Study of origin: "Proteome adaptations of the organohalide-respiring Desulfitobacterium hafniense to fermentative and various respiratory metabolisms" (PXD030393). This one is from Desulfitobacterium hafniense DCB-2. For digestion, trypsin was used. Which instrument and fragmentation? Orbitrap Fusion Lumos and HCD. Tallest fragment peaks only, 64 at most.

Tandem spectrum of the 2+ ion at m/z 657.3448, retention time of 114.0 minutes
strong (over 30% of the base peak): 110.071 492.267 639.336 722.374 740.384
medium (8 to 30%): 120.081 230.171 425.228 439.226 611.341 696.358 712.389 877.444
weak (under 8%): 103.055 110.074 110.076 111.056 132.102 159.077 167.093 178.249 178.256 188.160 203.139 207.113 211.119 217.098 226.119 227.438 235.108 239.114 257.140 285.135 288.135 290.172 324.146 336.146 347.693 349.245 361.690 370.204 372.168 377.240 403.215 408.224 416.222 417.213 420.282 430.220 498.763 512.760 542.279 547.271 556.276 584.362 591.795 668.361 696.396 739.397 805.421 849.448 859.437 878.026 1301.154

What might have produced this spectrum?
{"(tmt)-FDFTHFSAL": 0.99}

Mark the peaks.
imm. H = 110.071; imm. F = 120.081; y1 = 132.102; int. SA = 159.077; y2 = 203.139; int. FS-CO = 207.113; int. TH-CO = 211.119; int. FS-H2O = 217.098; cleaved tag = 230.171; int. FS = 235.108; int. TH = 239.114; int. HF-CO = 257.140; int. HF = 285.135; y3 = 290.172; a1 = 349.245; int. HFS = 372.168; b1 = 377.240; b5-H2O^2 = 430.220; b5^2 = 439.226; b2 = 492.267; b6^2 = 512.760; b7-H2O^2 = 547.271; b7^2 = 556.276; b8^2 = 591.795; a3 = 611.341; b3 = 639.336; a4 = 712.389; b4-H2O = 722.374; b4 = 740.384; a5 = 849.448; b5-H2O = 859.437; b5 = 877.444